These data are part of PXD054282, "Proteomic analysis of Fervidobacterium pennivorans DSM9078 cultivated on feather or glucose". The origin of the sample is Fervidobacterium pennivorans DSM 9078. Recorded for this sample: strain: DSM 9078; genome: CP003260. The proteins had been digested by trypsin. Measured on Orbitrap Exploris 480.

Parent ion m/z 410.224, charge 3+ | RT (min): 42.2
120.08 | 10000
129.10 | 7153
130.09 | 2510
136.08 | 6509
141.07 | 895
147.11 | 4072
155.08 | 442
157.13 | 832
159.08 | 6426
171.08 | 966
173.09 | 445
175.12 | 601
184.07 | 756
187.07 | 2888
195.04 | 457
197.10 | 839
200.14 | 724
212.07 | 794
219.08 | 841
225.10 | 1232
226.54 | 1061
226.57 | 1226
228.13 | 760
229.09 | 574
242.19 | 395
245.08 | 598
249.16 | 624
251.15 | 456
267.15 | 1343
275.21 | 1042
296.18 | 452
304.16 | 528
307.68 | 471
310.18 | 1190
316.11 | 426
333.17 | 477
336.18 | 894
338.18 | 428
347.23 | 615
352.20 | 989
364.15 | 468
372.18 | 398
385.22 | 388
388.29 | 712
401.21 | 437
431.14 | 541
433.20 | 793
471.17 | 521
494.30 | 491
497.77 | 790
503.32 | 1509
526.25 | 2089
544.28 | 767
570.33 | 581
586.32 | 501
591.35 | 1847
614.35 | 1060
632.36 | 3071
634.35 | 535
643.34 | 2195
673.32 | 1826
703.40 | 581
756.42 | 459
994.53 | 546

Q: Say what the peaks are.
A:
- y1, 147.11
- y2, 310.18
- y4, 544.28
- y5, 643.34
- y6, 756.42
- b2, 200.14
- b6, 586.32
- y1-H2O, 129.10
- y1-NH3, 130.09
- immonium F, 120.08
- immonium Y, 136.08

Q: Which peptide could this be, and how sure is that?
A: AKDTGLVFSYK
ID confidence: confident

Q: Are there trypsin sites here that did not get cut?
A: Yes: after K2 (1 in all).

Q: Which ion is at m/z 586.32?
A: The identity of the m/z 586.32 peak is b6: the first 6 residues (AKDTGL), charge 1+.

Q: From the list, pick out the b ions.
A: b2 and b6.

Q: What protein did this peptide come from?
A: 1,4-alpha-glucan branching enzyme (Ferpe_1453, H9UDC9), residues 470 to 480.